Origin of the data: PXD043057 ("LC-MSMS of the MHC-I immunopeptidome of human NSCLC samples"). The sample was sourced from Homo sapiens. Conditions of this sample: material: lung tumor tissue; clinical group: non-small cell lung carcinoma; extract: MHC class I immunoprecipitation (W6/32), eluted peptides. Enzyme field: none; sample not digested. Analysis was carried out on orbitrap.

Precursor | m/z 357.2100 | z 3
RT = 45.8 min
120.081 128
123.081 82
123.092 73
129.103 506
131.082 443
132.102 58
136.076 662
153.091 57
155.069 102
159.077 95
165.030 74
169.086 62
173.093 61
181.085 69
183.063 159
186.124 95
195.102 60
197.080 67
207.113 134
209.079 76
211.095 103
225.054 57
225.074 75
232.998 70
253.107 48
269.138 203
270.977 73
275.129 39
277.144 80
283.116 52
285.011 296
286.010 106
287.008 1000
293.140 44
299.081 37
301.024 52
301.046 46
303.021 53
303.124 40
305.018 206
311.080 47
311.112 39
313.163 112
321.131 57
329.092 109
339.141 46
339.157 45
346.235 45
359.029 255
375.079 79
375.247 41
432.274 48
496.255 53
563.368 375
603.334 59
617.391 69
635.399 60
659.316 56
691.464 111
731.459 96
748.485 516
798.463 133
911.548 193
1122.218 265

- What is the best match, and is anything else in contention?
  1. SAYGKFRKL, firm, 99%

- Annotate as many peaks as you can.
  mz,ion
132.102,y1
563.368,y4
691.464,y5
346.235,y5++
748.485,y6
911.548,y7
159.077,b2
731.459,y6-NH3
131.082,a2
432.274,KFR internal
496.255,YGKF internal
120.081,immonium F
136.076,immonium Y

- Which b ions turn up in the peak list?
  b2.